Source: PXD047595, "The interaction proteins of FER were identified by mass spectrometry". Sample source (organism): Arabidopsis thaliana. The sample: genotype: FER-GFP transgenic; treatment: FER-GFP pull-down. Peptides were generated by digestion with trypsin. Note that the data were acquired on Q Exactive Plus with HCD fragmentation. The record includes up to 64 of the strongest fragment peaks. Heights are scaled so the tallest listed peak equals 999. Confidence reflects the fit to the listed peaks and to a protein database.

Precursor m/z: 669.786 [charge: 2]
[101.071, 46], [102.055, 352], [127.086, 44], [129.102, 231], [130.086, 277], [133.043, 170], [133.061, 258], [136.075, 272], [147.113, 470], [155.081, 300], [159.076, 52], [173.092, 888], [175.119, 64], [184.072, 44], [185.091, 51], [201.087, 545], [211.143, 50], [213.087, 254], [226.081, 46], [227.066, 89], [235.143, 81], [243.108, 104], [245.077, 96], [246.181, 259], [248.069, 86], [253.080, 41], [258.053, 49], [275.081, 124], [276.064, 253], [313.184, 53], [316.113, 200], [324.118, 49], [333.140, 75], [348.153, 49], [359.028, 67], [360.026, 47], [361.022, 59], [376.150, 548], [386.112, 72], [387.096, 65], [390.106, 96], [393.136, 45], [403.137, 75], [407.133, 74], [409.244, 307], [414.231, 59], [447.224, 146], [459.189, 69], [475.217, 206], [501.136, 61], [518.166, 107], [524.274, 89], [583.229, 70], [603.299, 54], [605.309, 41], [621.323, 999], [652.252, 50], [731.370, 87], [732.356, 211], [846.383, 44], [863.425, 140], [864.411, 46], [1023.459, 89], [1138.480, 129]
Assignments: 147.113 = y1 +K, 246.181 = y2 +V, 409.244 = y3 +Y, 524.274 = y4 +D, 621.323 = y5 +P, 863.425 = y7 +NQ, 1023.459 = y8 +C[Carbamidomethyl], 1138.480 = y9 +D, 201.087 = b2 +AE, 316.113 = b3 +D, 129.102 = y1-H2O, 130.086 = y1-NH3, 731.370 = y6-H2O, 732.356 = y6-NH3, 173.092 = a2, 185.091 = internal PD-CO, 213.087 = internal PD, 227.066 = internal ED-H2O, 243.108 = internal NQ, 245.077 = internal ED, 248.069 = internal DC[Carbamidomethyl]-CO, 275.081 = internal C[Carbamidomethyl]N, 276.064 = internal DC[Carbamidomethyl], 376.150 = internal PDY, 390.106 = internal DC[Carbamidomethyl]N, 403.137 = internal C[Carbamidomethyl]NQ, 475.217 = internal PDYV, 518.166 = internal DC[Carbamidomethyl]NQ, 101.071 = imm. Q, 102.055 = imm. E, 133.043 = imm. C(cam), 136.075 = imm. Y
Peptide: AEDC[Carbamidomethyl]NQPDYVK [99%]
Modifications: carbamidomethylation on C4
Intensity explained: 77%
Bond coverage: 8 of 10
Observed mass: 1337.557 Da
Residues whose order the peaks leave open: A1-E2, N5-Q6